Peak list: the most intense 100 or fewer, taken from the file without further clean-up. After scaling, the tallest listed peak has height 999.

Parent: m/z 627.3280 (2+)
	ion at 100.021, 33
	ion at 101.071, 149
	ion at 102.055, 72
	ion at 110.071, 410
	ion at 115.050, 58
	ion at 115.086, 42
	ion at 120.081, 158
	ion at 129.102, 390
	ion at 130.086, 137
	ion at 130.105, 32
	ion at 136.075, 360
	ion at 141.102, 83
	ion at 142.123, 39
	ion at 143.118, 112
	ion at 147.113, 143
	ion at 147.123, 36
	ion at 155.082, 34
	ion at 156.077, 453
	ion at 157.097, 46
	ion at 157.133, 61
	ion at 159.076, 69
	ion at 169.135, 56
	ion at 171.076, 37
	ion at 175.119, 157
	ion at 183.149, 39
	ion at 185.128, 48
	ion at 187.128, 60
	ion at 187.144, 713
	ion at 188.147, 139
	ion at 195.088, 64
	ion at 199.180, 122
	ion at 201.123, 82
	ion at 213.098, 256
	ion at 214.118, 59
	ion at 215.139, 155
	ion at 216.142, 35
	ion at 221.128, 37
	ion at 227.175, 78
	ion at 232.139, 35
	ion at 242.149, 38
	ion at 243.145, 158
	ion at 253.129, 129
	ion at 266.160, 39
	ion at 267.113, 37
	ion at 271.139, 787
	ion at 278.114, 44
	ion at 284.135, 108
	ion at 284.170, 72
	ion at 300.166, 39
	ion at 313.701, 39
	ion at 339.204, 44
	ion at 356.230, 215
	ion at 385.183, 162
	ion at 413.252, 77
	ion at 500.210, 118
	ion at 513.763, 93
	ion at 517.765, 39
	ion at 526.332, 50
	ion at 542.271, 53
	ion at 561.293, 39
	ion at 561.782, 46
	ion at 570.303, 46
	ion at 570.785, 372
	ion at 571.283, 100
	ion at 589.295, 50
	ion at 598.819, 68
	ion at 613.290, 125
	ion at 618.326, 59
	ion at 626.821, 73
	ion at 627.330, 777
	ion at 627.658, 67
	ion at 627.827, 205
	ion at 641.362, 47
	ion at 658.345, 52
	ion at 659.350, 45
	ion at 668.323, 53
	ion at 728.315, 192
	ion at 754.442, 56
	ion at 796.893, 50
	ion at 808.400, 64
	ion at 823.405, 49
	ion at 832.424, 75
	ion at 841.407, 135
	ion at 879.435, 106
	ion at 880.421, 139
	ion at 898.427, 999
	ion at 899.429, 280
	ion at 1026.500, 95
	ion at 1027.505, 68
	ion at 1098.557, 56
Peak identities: 156.077 is y1 +H, 213.098 is y2 +G, 284.135 is y3 +A, 385.183 is y4 +T, 500.210 is y5 +D, 613.290 is y6 +I, 728.315 is y7 +D, 841.407 is y8 +L, 898.427 is y9 +G, 570.785 is y10++ +K[GG], 356.230 is b2 +LK[GG], 413.252 is b3 +G, 526.332 is b4 +L, 641.362 is b5 +D, 754.442 is b6 +I, 1098.557 is b10, 195.088 is y2-H2O, 823.405 is y8-H2O, 880.421 is y9-H2O, 561.782 is y10-H2O++, 339.204 is b2-NH3, 618.326 is p-H2O++, 627.330 is p++, 300.166 is int K[GG]G, 110.071 is imm. H, 571.283 is y10++ isotope, 627.827 is p++ isotope, 899.429 is y9 isotope
Rank 1: LK[GG]GLDIDTAGH - very high, 99%
Modifications: a diglycine remnant of ubiquitin on K2 | Elemental formula: C53H88N16O19 | Monoisotopic mass: 1252.6412 Da | Matched intensity: 47% | Bond coverage: 10 of 10 | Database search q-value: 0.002 | Precursor neutral mass: 1252.641 Da | Stretches of unproven order: none

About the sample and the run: Organism of origin: Arabidopsis thaliana. Urea lysis, filter-aided trypsin digestion, K-ε-GG immunoaffinity enrichment of ubiquitinated peptides, label-free; EASY-nLC 1200 C18 115 min gradient, Q Exactive Plus, data-dependent TOP15. Sample details: material: seedling; treatment: dexamethasone (DEX); dose: 10 uM; time: 6 h; medium: Murashige and Skoog medium; extract: ubiquitin remnant (K-ε-GG) peptide immunoprecipitation. The protease used was trypsin. Instrument and fragmentation method: Q Exactive Plus, HCD.